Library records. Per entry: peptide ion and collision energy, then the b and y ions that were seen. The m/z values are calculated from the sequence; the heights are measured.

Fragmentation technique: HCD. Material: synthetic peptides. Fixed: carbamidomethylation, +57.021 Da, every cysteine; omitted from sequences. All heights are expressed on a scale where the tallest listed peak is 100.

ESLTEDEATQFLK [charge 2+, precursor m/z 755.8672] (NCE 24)
147.113 29 y1
217.082 20 b2
260.197 16 y2
330.166 11 b3
407.265 26 y3
431.214 17 b4
535.324 19 y4
560.256 6 b5
591.288 30 y10(2+)
636.372 38 y5
647.830 25 y11(2+)
675.283 6 b6
707.409 34 y6
804.326 5 b7
836.451 29 y7
875.363 2 b8
951.478 100 y8
976.411 3 b9
1080.521 91 y9
1181.568 86 y10
1251.538 4 b11
1294.652 11 y11
1364.622 3 b12
1381.685 2 y12

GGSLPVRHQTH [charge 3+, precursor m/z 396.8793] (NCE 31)
115.050 6 b2
156.077 62 y1
202.082 10 b3
257.124 9 y2
339.675 2 y5(2+)
385.183 2 y3
389.209 5 y6(2+)
437.736 100 y7(2+)
494.278 9 y8(2+)
522.242 3 y4
537.794 6 y9(2+)
566.305 2 y10(2+)
678.343 4 y5
777.411 3 y6
874.464 6 y7

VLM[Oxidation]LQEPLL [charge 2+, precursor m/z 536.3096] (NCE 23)
132.102 49 y1
213.160 9 b2
245.186 22 y2
342.239 53 y3
360.195 11 b3
471.281 24 y4
601.338 27 b5
730.380 100 b6
827.433 31 b7
940.517 47 b8

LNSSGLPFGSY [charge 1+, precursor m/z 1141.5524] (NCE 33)
182.081 3 y1
228.134 3 b2
269.113 4 y2
315.166 1 b3
326.135 4 y3
459.220 6 b5
473.203 9 y4
570.256 100 y5
572.304 4 b6
683.340 5 y6

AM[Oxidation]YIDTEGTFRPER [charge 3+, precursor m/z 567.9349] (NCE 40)
175.119 56 y1
219.080 45 b2
382.143 8 b3
401.214 37 y3
431.730 47 y7(2+)
496.251 9 y8(2+)
546.775 100 y9(2+)
604.289 66 y10(2+)
660.831 51 y11(2+)
704.384 4 y5
742.362 64 y12(2+)
862.453 7 y7

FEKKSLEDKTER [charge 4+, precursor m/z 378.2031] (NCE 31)
175.119 65 y1
203.108 7 y3(2+)
267.158 21 b4(2+)
277.118 8 b2
304.162 39 y2
310.674 3 b5(2+)
324.669 38 y5(2+)
369.200 7 y9(3+)
389.190 12 y6(2+)
405.209 100 y3
411.898 19 y10(3+)
445.733 18 y7(2+)
454.912 15 y11(3+)
489.249 32 y8(2+)
553.298 35 b9(2+)
617.344 3 y10(2+)
648.331 22 y5
777.374 14 y6
890.458 6 y7
977.490 8 y8

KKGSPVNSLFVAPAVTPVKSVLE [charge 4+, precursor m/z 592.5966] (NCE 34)
129.102 48 b2(2+)
148.060 76 y1
249.655 2 b5(2+)
257.197 3 b2
261.145 29 y2
356.211 4 b7(2+)
386.234 62 y7(2+)
399.727 13 b8(2+)
401.251 6 b4
436.758 14 y8(2+)
442.591 2 b13(3+)
456.269 15 b9(2+)
529.803 27 b10(2+)
565.326 21 b17(3+)
570.337 15 y11(2+)
575.340 29 y5
579.338 35 b11(2+)
597.372 15 b6
605.856 11 y12(2+)
614.856 94 b12(2+)
663.382 27 b13(2+)
674.408 11 y6
698.901 56 b14(2+)
711.415 10 b7
748.435 19 b15(2+)
771.461 100 y7
798.447 13 b8
872.509 30 y8
911.531 12 b9
971.577 5 y9
1004.583 3 b20(2+)
1042.614 3 y10
1058.599 10 b10
1139.667 6 y11
1157.668 11 b11
1228.705 15 b12

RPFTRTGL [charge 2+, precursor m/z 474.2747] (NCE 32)
132.102 13 y1
189.123 15 y2
254.161 4 b2
290.171 6 y3
329.693 12 b5(2+)
380.217 4 b6(2+)
396.224 27 y7(2+)
401.230 6 b3
408.727 13 b7(2+)
502.277 10 b4
547.320 11 y5
694.388 19 y6
791.441 100 y7